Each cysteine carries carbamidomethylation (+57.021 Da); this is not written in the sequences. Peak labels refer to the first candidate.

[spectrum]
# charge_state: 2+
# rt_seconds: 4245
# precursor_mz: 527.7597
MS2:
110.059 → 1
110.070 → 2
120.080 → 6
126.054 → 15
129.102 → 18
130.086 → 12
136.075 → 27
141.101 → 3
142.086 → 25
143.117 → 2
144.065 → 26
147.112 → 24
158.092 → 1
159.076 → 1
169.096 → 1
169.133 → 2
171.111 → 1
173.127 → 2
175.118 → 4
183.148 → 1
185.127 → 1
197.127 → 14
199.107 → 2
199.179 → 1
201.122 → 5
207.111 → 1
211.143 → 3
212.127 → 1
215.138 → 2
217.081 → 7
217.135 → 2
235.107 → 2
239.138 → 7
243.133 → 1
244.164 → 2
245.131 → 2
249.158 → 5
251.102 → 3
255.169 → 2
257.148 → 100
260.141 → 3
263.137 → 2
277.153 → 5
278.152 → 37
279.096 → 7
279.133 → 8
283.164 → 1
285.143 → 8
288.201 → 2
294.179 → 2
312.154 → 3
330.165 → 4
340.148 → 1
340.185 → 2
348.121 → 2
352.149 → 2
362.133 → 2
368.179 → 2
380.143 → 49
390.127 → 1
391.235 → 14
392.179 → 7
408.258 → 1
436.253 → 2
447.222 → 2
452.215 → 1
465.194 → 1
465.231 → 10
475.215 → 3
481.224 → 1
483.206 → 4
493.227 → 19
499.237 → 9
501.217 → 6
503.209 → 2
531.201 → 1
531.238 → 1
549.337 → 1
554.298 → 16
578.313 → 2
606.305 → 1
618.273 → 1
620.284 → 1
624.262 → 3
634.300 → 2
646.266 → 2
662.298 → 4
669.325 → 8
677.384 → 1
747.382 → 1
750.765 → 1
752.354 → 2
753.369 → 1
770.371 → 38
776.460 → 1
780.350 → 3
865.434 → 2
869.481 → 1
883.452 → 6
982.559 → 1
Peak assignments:
129.102  y1-H2O
130.086  y1-NH3
136.075  imm(Y)
144.065  a1
147.112  y1
197.127  LT-H2O internal
215.138  LT internal
217.081  TD internal
217.135  LM-CO internal
245.131  LM internal
249.158  YL-CO internal
251.102  DY-CO internal
257.148  a2
260.141  y2-H2O
277.153  YL internal
278.152  y2
279.096  DY internal
285.143  b2
312.154  LTD-H2O internal
330.165  LTD internal
362.133  TDY-H2O internal
368.179  b3-H2O
380.143  TDY internal
391.235  y3
392.179  DYL internal
483.206  b4-H2O
493.227  LTDY internal
501.217  b4
554.298  y4
646.266  b5-H2O
669.325  y5
752.354  y6-H2O
770.371  y6
883.452  y7
Match: (+42.01)-ELTDYLMK 0.99
PTMs: acetylation on the N-terminus; Mass error: -0.4 ppm; Bond coverage: 7 of 7; Order not fixed by the main ion series: none

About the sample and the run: The biological material was derived from Homo sapiens. Proteolysis: trypsin. Fragmentation was carried out by HCD.